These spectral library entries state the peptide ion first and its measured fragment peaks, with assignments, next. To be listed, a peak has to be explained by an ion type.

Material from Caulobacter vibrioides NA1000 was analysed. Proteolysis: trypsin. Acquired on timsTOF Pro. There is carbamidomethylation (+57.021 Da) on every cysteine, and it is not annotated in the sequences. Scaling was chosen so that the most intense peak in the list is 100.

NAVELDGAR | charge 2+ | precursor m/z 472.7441
> 660.3332	100% "y6"
> 759.3992	75% "y7"
> 531.2902	32% "y5"
> 418.2080	17% "y4"
> 642.3177	13% "b6"
> 303.1750	11% "y3"
> 285.1591	8% "b3"
> 267.1447	4% "b3-H2O"
> 414.1981	4% "b4"
> 268.1319	3% "b3-NH3"
> 415.1840	3% "int ELDG"
> 401.1769	2% "y4-NH3"
P(correct): 0.99

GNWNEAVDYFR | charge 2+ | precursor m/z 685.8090
> 600.2766	100% "y4"
> 770.3807	70% "y6"
> 699.3447	50% "y5"
> 899.4261	44% "y7"
> 1013.4685	34% "y8"
> 485.2469	26% "y3"
> 1182.5250	25% "y9-NH3"
> 601.2344	21% "b5"
> 584.2090	20% "b5-NH3"
> 591.2689	13% "y9-H2O++"
> 995.4549	12% "y8-H2O"
> 426.1656	9% "int DYF"
> 672.2664	8% "b6"
> 881.4191	8% "y7-H2O"
> 573.2363	7% "a5"
> 455.1640	7% "b4-NH3"
> 583.2518	7% "y4-NH3"
> 322.1844	6% "y2"
> 655.2479	6% "b6-NH3"
> 472.1938	6% "b4"
P(correct): 0.99

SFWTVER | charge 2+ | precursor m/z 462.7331
> 690.3591	100% "y5"
> 504.2763	80% "y4"
> 403.2221	10% "y3"
> 207.1099	9% "a2"
> 345.6846	6% "y5++"
> 287.1336	6% "y2-NH3"
> 672.3531	6% "y5-H2O"
> 837.4357	4% "y6"
P(correct): 0.95

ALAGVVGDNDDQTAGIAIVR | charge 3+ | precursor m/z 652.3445
> 628.4131	100% "y6"
> 699.4489	58% "y7"
> 800.4984	51% "y8"
> 458.3078	46% "y4"
> 387.2713	19% "y3"
> 412.2546	19% "b5"
> 384.2586	16% "a5"
> 571.3875	12% "y5"
> 483.3294	11% "a6"
> 511.3213	11% "b6"
> 313.1869	7% "b4"
> 1426.6801	7% "y14-H2O"
> 911.5345	6% "y9-NH3"
> 1027.4741	6% "b11"
> 928.5443	6% "y9"
> 1238.5446	5% "b13-H2O"
> 912.4362	5% "b10"
> 763.3843	5% "y15-H2O++"
> 685.3325	4% "y13-H2O++"
> 1137.5233	4% "b12-H2O"
> 274.1830	4% "y2"
> 910.5466	4% "y9-H2O"
> 1155.5303	4% "b12"
P(correct): 0.99